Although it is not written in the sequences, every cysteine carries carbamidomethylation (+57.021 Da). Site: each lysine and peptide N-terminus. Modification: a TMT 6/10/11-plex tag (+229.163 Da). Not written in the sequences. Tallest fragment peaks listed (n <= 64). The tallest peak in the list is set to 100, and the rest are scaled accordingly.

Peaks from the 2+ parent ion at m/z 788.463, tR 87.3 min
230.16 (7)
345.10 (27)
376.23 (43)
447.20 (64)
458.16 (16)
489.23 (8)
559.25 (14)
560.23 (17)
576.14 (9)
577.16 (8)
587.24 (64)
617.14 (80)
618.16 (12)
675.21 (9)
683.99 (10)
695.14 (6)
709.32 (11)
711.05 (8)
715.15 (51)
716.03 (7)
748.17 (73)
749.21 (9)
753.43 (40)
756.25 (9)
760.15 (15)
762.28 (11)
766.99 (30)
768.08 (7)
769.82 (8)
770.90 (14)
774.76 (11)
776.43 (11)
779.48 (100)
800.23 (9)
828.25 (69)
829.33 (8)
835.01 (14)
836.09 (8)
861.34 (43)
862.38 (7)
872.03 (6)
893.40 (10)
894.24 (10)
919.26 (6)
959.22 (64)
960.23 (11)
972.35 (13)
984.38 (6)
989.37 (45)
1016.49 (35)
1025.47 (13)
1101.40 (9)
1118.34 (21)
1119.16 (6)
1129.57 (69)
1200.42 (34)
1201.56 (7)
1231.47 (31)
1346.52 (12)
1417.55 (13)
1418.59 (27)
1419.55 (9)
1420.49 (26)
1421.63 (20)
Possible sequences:
- DLEQLMGIAK [99%]
Share of listed intensity explained: 72%
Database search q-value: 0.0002
Identified fragments: b1 = 345.10 | y1 = 376.23 | y2 = 447.20 | b2 = 458.16 | a3 = 559.25 | y3 = 560.23 | b3 = 587.24 | y4 = 617.14 | y4 M+1 = 618.16 | b4 = 715.15 | b4 M+1 = 716.03 | y5 = 748.17 | y5 M+1 = 749.21 | precursor-H2O++ = 779.48 | a5 = 800.23 | b5 = 828.25 | b5 M+1 = 829.33 | y6 = 861.34 | y6 M+1 = 862.38 | b6 = 959.22 | b6 M+1 = 960.23 | y7-NH3 = 972.35 | y7 = 989.37 | b7 = 1016.49 | y8-NH3 or a8 = 1101.40 | y8 = 1118.34 | y8 M+1 = 1119.16 | b8 = 1129.57 | b9 = 1200.42 | b9 M+1 = 1201.56 | y9 = 1231.47

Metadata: Source species: Mus musculus. Proteins were digested with trypsin. Fragmentation technique: CID. Fragment tolerance: 0.5 m/z.